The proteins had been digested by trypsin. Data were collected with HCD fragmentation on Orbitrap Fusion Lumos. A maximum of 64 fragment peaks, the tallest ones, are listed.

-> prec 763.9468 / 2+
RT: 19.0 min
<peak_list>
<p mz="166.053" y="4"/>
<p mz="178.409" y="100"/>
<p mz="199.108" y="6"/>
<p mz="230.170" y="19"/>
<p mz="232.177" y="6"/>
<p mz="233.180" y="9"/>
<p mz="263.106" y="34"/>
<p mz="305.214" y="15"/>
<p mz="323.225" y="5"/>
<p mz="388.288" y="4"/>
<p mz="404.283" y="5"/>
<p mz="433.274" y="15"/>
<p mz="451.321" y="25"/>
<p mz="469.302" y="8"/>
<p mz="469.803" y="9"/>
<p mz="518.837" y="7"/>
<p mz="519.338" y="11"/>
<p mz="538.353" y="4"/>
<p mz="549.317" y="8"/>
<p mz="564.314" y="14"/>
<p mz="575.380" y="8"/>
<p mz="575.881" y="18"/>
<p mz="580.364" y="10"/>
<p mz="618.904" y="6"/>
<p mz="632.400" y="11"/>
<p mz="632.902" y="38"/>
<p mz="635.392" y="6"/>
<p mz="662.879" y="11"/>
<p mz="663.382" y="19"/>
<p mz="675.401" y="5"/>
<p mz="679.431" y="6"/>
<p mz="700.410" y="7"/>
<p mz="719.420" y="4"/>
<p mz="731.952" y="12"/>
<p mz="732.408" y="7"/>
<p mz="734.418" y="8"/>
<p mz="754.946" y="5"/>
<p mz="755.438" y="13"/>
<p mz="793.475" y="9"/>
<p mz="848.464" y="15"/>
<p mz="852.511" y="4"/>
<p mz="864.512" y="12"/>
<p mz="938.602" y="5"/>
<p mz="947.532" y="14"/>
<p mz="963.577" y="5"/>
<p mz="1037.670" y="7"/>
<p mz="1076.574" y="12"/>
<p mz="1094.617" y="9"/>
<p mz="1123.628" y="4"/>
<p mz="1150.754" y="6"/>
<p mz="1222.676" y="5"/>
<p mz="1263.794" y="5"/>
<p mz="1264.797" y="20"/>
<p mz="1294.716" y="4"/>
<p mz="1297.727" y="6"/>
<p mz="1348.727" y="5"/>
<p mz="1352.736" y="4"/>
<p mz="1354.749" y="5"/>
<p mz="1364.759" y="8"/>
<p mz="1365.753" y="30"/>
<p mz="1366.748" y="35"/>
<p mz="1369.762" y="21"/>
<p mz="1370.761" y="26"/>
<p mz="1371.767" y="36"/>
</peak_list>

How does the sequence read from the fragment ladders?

Given a precursor m/z of 763.9468 and a charge of 2+, the neutral mass equals 1525.879 Da.

We read the y series from the C-terminus, starting from water plus a proton (19.018):
y1 451.321: +432.303 = K(+304.21)
y2 580.364: +129.043 = E
y3 679.431: +99.067 = V
y4 793.475: +114.044 = N
y5 864.512: +71.037 = A
y6 963.577: +99.065 = V
y7 1094.617: +131.040 = M
Mass difference, last y ion to MH+: 432.27 = Q with the terminal +304.21

Here is the b series, read from the N-terminus and starting from a proton (1.007):
b1 433.274: +432.267 = Q with the terminal +304.21
b2 564.314: +131.040 = M
b3 663.382: +99.068 = V
b4 734.418: +71.036 = A
b5 848.464: +114.046 = N
b6 947.532: +99.068 = V
b7 1076.574: +129.042 = E
From the last b ion to the whole peptide (MH+, less water): 432.30 = K(+304.21)

[+304.2071]-QMVANVEK[+304.2071] is the matched peptide, and its calculated mass is 1525.878 Da.

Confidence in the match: 99%
What each peak is:
y1: 451.321
b3: 663.382
whole tag: 305.214
b1: 433.274
b5: 848.464
b6: 947.532
b2: 564.314
precursor-NH3^2: 755.438
b7: 1076.574
y5: 864.512
y2: 580.364
y4: 793.475
y7: 1094.617
b4: 734.418
a3: 635.392
y3: 679.431
y6: 963.577
precursor-H2O^2: 754.946